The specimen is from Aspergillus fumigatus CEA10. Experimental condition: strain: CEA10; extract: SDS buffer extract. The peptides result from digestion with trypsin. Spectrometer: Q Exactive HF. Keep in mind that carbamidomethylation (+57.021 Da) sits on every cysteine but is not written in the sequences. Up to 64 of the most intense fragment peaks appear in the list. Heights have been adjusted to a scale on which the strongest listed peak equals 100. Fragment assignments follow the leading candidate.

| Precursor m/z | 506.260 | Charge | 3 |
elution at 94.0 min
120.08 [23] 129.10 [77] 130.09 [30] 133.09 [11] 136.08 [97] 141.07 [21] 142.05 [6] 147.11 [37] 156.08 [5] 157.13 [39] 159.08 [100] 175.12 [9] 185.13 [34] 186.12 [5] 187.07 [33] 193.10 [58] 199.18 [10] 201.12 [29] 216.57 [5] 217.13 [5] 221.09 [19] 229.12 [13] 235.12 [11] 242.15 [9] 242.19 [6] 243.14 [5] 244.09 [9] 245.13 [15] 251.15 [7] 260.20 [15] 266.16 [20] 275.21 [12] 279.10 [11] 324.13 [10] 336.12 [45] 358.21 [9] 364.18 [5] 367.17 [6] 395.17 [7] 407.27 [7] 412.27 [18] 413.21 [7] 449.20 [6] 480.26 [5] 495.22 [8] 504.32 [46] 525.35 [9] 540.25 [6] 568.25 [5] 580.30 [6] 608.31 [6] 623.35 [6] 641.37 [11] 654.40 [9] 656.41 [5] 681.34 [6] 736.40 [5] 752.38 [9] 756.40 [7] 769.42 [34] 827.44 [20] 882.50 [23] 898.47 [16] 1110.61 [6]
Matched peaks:
  147.11 y1+
  275.21 y2+
  412.27 y3+
  525.35 y4+
  654.40 y5+
  769.42 y6+
  882.50 y7+
  1110.61 y9+
  187.07 b2+
  244.09 b3+
  129.10 y1-H2O+
  130.09 y1-NH3+
  159.08 a2+
  336.12 int. GYD
  449.20 int. GYDL
  495.22 int. DELH
  136.08 Y immonium
Leading candidate: DAGYDLIDELHKK [99%]
Modifications: none; Elemental formula: C67H105N17O23; Calculated monoisotopic mass: 1515.7569 Da; Share of listed intensity explained: 48%; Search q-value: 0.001